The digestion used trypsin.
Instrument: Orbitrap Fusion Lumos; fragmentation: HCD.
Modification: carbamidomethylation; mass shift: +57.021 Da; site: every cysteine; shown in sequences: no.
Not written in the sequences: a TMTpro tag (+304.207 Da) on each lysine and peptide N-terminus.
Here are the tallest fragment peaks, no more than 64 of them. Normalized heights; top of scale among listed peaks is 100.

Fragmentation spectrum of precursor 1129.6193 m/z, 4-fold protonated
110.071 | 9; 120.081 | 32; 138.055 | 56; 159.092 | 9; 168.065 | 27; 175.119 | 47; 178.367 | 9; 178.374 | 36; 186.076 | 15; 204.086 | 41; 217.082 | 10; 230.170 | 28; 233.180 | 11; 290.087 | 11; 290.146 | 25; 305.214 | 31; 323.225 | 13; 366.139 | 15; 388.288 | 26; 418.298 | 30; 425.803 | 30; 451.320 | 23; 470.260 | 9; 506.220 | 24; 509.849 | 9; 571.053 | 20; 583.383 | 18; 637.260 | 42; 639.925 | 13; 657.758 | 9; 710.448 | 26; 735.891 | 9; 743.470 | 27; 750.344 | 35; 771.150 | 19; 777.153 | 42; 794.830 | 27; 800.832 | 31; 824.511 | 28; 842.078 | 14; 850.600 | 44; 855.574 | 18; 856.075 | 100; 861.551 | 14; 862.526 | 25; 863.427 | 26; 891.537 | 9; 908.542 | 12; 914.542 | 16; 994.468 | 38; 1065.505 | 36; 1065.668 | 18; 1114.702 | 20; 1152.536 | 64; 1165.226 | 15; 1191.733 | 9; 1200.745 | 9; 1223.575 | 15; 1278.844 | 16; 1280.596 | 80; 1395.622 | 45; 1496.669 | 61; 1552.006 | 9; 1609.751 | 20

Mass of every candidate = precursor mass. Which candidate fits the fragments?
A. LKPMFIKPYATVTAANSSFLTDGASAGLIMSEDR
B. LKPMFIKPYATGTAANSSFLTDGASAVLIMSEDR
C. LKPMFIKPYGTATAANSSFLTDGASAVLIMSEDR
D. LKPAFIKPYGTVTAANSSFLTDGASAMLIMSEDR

Choice D, LKPAFIKPYGTVTAANSSFLTDGASAMLIMSEDR.

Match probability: 0.99
Ions assigned:
* 856.08 = b7++
* 1280.60 = y12
* 1152.54 = y10
* 1496.67 = y14
* 175.12 = y1
* 1395.62 = y13
* 850.60 = b2
* 777.15 = b13+++
* 637.26 = y5
* 994.47 = y8
* 1065.51 = y9
* 750.34 = y6
* 120.08 = immonium F
* 305.21 = cleaved tag
* 800.83 = b14+++
* 425.80 = b2++
* 418.30 = b1
* 824.51 = b15+++
* 743.47 = b12+++
* 863.43 = y7
* 710.45 = b11+++
* 862.53 = b16+++
* 290.15 = y2
* 506.22 = y4
* 1609.75 = y15
* 571.05 = b7+++
* 1114.70 = b12++
* 583.38 = b5++
* 1278.84 = b6
* 1223.58 = y11
* 1165.23 = b13++
* 861.55 = internal PAFIK
* 639.93 = b6++
* 217.08 = internal TD
* 891.54 = b17+++
* 509.85 = b4++
* 1191.73 = b14-H2O++
* 657.76 = b9+++
* 1200.75 = b14++